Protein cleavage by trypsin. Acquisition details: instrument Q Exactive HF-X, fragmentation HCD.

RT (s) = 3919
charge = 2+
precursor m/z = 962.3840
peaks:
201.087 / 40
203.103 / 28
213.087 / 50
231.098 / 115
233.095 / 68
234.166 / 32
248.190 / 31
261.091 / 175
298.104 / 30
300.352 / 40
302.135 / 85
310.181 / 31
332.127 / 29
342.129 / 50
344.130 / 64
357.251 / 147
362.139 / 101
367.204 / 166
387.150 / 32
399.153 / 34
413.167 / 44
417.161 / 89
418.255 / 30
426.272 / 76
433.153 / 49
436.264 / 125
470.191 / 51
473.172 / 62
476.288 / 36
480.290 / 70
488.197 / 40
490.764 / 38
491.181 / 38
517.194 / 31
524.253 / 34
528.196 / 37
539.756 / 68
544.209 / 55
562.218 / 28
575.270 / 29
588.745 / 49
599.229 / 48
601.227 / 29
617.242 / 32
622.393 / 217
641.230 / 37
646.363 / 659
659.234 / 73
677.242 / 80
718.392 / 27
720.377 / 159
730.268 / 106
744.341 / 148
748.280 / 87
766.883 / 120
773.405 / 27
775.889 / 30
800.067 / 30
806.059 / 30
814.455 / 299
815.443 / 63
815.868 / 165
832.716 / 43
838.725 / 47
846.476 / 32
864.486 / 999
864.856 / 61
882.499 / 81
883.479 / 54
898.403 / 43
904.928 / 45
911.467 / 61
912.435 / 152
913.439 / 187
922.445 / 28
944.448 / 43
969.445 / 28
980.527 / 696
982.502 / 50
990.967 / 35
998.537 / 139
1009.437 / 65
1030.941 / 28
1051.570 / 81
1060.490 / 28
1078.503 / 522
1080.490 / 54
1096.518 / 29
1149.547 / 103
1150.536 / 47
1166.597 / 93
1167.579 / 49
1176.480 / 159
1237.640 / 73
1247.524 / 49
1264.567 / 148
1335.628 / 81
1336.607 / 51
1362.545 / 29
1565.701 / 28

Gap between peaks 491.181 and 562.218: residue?
The observed gap, 71.037, agrees with the residue mass of alanine (A), 71.037.

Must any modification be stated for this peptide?
The answer is yes: phosphorylation on S9, phosphorylation on S13 and a heavy SILAC label on R17.

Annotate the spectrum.
310.181 [y2 +ER(+6.02)]; 367.204 [y3 +G]; 480.290 [y4 +L]; 744.341 [y6 +PS(+79.97)]; 912.435 [y8 +PA]; 1176.480 [y10 +PS(+79.97)]; 588.745 [y10²⁺]; 1247.524 [y11 +A]; 1362.545 [y12 +D]; 261.091 [b2 +ME]; 362.139 [b3 +T]; 491.181 [b4 +E]; 562.218 [b5 +A]; 677.242 [b6 +D]; 748.280 [b7 +A]; 646.363 [y6-H3PO4]; 814.455 [y8-H3PO4]; 1078.503 [y10-H3PO4]; 539.756 [y10-H3PO4²⁺]; 1149.547 [y11-H3PO4]; 575.270 [y11-H3PO4²⁺]; 1264.567 [y12-H3PO4]; 1565.701 [y15-H3PO4]; 344.130 [b3-H2O]; 473.172 [b4-H2O]; 544.209 [b5-H2O]; 659.234 [b6-H2O]; 730.268 [b7-H2O]; 233.095 [a2]; 302.135 [int TEA]; 387.150 [int EADA]; 417.161 [int TEAD]

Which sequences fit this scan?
{"METEADAPS(+79.97)PAPS(+79.97)LGER(+6.02)": "99%"}

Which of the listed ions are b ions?
b2, b3, b4, b5, b6 and b7.

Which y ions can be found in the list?
y2, y3, y4, y6, y8, y10, y11 and y12.

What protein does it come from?
Chromodomain-helicase-DNA-binding protein 3 (CHD3, Q12873), residues 1593 to 1609.

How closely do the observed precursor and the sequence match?
The theoretical value, m/z 962.3806, yields a relative error of +3.6 ppm.